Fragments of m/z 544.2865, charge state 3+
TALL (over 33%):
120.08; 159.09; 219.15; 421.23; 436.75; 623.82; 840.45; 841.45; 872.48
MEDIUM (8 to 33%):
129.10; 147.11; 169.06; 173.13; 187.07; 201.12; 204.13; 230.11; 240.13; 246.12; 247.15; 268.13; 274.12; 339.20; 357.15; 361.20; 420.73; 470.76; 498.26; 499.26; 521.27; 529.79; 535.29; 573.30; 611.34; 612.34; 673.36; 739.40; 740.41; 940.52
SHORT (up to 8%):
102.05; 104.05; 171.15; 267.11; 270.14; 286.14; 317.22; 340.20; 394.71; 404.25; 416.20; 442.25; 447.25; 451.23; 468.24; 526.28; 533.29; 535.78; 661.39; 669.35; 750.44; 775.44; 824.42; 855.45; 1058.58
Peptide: EGVVTSWPNKESLGK (prob. 0.99)
Precursor error: +0.9 ppm; Explained intensity: 46%; Bond coverage: 13 of 14; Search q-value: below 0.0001; From protein: Chaperone protein HtpG (htpG, B2UP42); Residues: 371-385; Species: Akkermansia muciniphila; Order not shown by the fragments: E1-G2
Ion assignments: a1 102.05, y1-H2O 129.10, y1 147.11, W immonium 159.09, b2-H2O 169.06, internal VT-CO 173.13, b2 187.07, internal VT 201.12, y2 204.13, internal SW-CO 246.12, b3-H2O 268.13, internal SW 274.12, b3 286.14, y3 317.22, internal PNK 340.20, y4 404.25, y8(2+) 436.75, b5-H2O 468.24, y9-NH3(2+) 521.27, y9(2+) 529.79, y5 533.29, y10(2+) 573.30, y11(2+) 623.82, y6 661.39, internal PNKESL 669.35, y12(2+) 673.36, y7 775.44, y8-NH3 855.45, y8 872.48
Looks chimeric with: FVTQLHRW (2+, m/z 543.80): b2 247.15, y2 361.20, y3 498.26, y4 611.34, y5 739.40, y6 840.45

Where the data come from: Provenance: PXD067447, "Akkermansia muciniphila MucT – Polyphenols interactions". Biological source: Akkermansia muciniphila ATCC BAA-835. Conditions of this sample: strain: MucT (ATCC BAA-835); material: cells; medium: basal medium; treatment: vehicle control; time: 21 h. Digestion: trypsin. Which instrument and fragmentation? Orbitrap Exploris 480 and HCD.